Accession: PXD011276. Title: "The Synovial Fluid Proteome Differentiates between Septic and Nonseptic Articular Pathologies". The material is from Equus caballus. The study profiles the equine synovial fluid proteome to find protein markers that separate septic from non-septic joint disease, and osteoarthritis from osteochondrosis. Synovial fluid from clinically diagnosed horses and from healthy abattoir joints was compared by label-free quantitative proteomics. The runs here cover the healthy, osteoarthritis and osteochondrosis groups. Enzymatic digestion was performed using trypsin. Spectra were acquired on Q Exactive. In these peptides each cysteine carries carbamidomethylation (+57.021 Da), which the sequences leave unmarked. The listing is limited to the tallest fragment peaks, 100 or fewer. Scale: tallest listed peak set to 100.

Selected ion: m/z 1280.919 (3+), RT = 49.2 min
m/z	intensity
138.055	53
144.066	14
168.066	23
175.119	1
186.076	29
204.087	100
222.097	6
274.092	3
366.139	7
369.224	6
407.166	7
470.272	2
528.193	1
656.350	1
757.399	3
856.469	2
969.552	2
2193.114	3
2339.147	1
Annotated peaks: 175.119 [y1]; 369.224 [y3]; 470.272 [y4]; 656.350 [y5]; 757.399 [y6]; 856.469 [y7]; 969.552 [y8]; 138.055 [HexNAc fragment]; 144.066 [HexNAc fragment]; 168.066 [HexNAc-2H2O]; 186.076 [HexNAc-H2O]; 204.087 [HexNAc]; 366.139 [HexHexNAc]; 528.193 [Hex2HexNAc]; 2193.114 [Y1]; 2339.147 [Y1+Fuc]
First choice: FIN[+1850.6926]ETESTVIVTWTPPR
Confidence: probable
Chemical formula: C163H258N28O77
Calculated monoisotopic mass: 3839.7134 Da
Intensity explained: 94%
Backbone bonds with an ion: 7 of 16
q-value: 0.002
Source protein: Fibronectin (FN1, Q28377)
Protein positions: 1005-1021
Protein's organism: Equus caballus
Precursor neutral mass: 3839.735 Da